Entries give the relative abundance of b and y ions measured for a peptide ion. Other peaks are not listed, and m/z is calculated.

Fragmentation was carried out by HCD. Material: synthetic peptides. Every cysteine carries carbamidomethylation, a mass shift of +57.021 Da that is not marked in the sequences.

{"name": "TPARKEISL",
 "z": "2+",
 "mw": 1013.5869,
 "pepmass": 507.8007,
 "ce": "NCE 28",
 "productMz": [132.102, 199.108, 219.134, 270.145, 332.218, 342.195, 398.737, 408.751, 426.246, 442.253, 457.277, 461.261, 554.341, 589.356, 683.383, 745.457, 796.468, 816.494, 883.500, 913.547],
 "rel_int": [150, 120, 939, 30, 90, 150, 859, 80, 50, 999, 959, 20, 120, 50, 480, 50, 709, 240, 90, 120],
 "annotation": ["y1", "b2", "y2", "b3", "y3", "b6 2+", "b7 2+", "y7 2+", "b4", "b8 2+", "y8 2+", "y4", "b5", "y5", "b6", "y6", "b7", "y7", "b8", "y8"]}

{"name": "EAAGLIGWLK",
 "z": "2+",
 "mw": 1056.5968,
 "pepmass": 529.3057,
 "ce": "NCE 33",
 "productMz": [147.113, 201.087, 260.197, 272.124, 308.694, 329.146, 365.237, 429.266, 442.230, 446.276, 503.298, 616.382, 729.466, 786.487, 857.524, 928.561],
 "rel_int": [180, 260, 310, 30, 20, 30, 20, 10, 20, 140, 999, 989, 190, 529, 400, 50],
 "annotation": ["y1", "b2", "y2", "b3", "y5 2+", "b4", "y6 2+", "y8 2+", "b5", "y3", "y4", "y5", "y6", "y7", "y8", "y9"]}

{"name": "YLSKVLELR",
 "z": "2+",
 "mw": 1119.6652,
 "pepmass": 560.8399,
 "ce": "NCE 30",
 "productMz": [277.155, 364.187, 379.250, 417.246, 422.766, 479.308, 530.330, 757.493, 844.525, 957.609],
 "rel_int": [250, 90, 20, 30, 220, 130, 20, 140, 999, 80],
 "annotation": ["b2", "b3", "y6 2+", "y3", "y7 2+", "y8 2+", "y4", "y6", "y7", "y8"]}

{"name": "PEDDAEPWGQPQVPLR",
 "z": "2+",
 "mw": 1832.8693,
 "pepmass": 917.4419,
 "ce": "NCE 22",
 "productMz": [175.119, 227.103, 342.130, 385.256, 457.157, 484.324, 528.194, 589.327, 653.849, 657.236, 709.436, 754.289, 804.394, 837.494, 894.516, 940.368, 997.390, 1080.595, 1125.448, 1177.648, 1306.690, 1350.560, 1377.727, 1449.628, 1492.754, 1607.781, 1659.765],
 "rel_int": [30, 30, 60, 360, 100, 40, 90, 40, 10, 679, 460, 20, 20, 60, 160, 80, 40, 30, 290, 999, 90, 30, 60, 220, 20, 30, 20],
 "annotation": ["y1", "b2", "b3", "y3", "b4", "y4", "b5", "y10 2+", "y11 2+", "b6", "y6", "b7", "y14 2+", "y7", "y8", "b8", "b9", "y9", "b10", "y10", "y11", "b12", "y12", "b13", "y13", "y14", "b15"]}

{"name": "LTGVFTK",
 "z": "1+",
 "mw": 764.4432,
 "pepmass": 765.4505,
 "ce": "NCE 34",
 "productMz": [147.113, 215.139, 248.160, 272.160, 371.229, 395.229, 494.297, 518.297, 551.319, 619.345, 652.366],
 "rel_int": [310, 250, 470, 220, 330, 999, 80, 110, 330, 50, 220],
 "annotation": ["y1", "b2", "y2", "b3", "b4", "y3", "y4", "b5", "y5", "b6", "y6"]}

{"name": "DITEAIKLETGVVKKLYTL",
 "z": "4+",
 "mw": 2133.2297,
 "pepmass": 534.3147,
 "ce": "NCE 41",
 "productMz": [132.102, 229.118, 233.150, 330.166, 383.247, 396.213, 432.781, 455.278, 482.315, 497.976, 510.826, 535.671, 559.350, 561.350, 602.364, 625.871, 636.047, 637.392, 682.413, 746.461, 765.487, 803.003, 838.521, 864.555, 1020.645, 1121.693, 1250.735, 1363.820],
 "rel_int": [687, 702, 999, 78, 78, 78, 219, 31, 62, 94, 78, 62, 203, 312, 109, 172, 421, 421, 343, 624, 609, 125, 406, 328, 109, 109, 78, 62],
 "annotation": ["y1", "b2", "y2", "b3", "y6 2+", "y3", "y7 2+", "y12 3+", "y8 2+", "y13 3+", "y9 2+", "y14 3+", "y15 3+", "y10 2+", "y16 3+", "y11 2+", "y17 3+", "y5", "y12 2+", "y13 2+", "y6", "y14 2+", "y15 2+", "y7", "y9", "y10", "y11", "y12"]}

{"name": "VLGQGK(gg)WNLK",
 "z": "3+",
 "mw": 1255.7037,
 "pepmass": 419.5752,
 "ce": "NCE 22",
 "productMz": [147.113, 213.160, 260.197, 270.181, 374.240, 398.240, 401.732, 430.243, 494.272, 522.783, 560.319, 579.325, 802.457, 859.478],
 "rel_int": [90, 250, 60, 20, 60, 20, 50, 70, 210, 999, 200, 769, 30, 280],
 "annotation": ["y1", "b2", "y2", "b3", "y3", "b4", "y5 2+", "y6 2+", "y7 2+", "y8 2+", "y4", "y9 2+", "y5", "y6"]}

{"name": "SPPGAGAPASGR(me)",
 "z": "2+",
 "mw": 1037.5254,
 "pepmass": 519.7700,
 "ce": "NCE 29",
 "productMz": [185.092, 282.145, 339.166, 410.203, 427.728, 476.254, 501.278, 538.262, 572.315, 629.337, 700.374, 757.395, 854.448],
 "rel_int": [250, 30, 30, 50, 270, 519, 190, 40, 30, 170, 60, 180, 999],
 "annotation": ["b2", "b3", "b4", "b5", "y10 2+", "y11 2+", "y5", "b7", "y6", "y7", "y8", "y9", "y10"]}

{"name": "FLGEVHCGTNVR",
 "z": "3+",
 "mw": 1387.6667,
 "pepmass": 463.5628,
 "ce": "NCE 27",
 "productMz": [175.119, 261.160, 422.198, 471.732, 536.254, 546.299, 564.764, 621.306, 706.330, 843.389],
 "rel_int": [20, 60, 200, 140, 20, 80, 999, 290, 170, 90],
 "annotation": ["y1", "b2", "y7 2+", "y8 2+", "y9 2+", "y5", "y10 2+", "y11 2+", "y6", "y7"]}

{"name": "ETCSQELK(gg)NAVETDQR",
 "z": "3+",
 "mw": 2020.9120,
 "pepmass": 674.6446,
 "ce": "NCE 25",
 "productMz": [175.119, 231.098, 260.130, 303.178, 374.185, 391.128, 418.204, 519.252, 587.794, 606.219, 638.285, 644.336, 648.295, 708.857, 735.261, 747.363, 816.403, 818.400, 848.345, 860.378, 896.418, 932.443, 1090.483, 1174.581],
 "rel_int": [40, 30, 30, 270, 50, 30, 70, 260, 170, 40, 120, 160, 999, 100, 50, 629, 210, 260, 50, 40, 290, 340, 50, 30],
 "annotation": ["y1", "b2", "y4 2+", "y2", "y6 2+", "b3", "y3", "y4", "y9 2+", "b5", "b10 2+", "y10 2+", "y5", "y11 2+", "b6", "y6", "y13 2+", "y7", "b7", "b14 2+", "y14 2+", "y8", "b8", "y9"]}

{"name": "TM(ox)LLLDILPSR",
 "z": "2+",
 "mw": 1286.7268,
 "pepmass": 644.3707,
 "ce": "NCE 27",
 "productMz": [249.090, 262.151, 359.204, 362.174, 472.288, 475.258, 520.329, 585.372, 588.343, 593.847, 700.399, 703.370, 813.483, 816.454, 926.567, 929.538, 1039.651],
 "rel_int": [949, 30, 769, 999, 350, 440, 10, 340, 130, 30, 779, 130, 969, 110, 539, 50, 659],
 "annotation": ["b2", "y2", "y3", "b3", "y4", "b4", "y9 2+", "y5", "b5", "y10 2+", "y6", "b6", "y7", "b7", "y8", "b8", "y9"]}

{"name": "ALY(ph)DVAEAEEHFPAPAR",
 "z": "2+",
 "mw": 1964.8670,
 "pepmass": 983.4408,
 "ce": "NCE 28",
 "productMz": [175.119, 185.128, 343.209, 414.246, 428.158, 511.299, 543.185, 642.253, 658.367, 662.818, 712.352, 713.291, 769.865, 795.426, 842.333, 891.380, 913.370, 924.469, 1042.413, 1053.511, 1124.548, 1253.591, 1308.514, 1324.628, 1423.696, 1455.583, 1538.723, 1623.673, 1791.763],
 "rel_int": [110, 100, 290, 40, 130, 999, 420, 160, 370, 40, 140, 130, 100, 330, 100, 180, 40, 190, 30, 230, 500, 360, 210, 480, 50, 240, 80, 50, 30],
 "annotation": ["y1", "b2", "y3", "y4", "b3", "y5", "b4", "b5", "y6", "y12 2+", "y13 2+", "b6", "y14 2+", "y7", "b7", "y15 2+", "b8", "y8", "b9", "y9", "y10", "y11", "b11", "y12", "y13", "b12", "y14", "b14", "b16"]}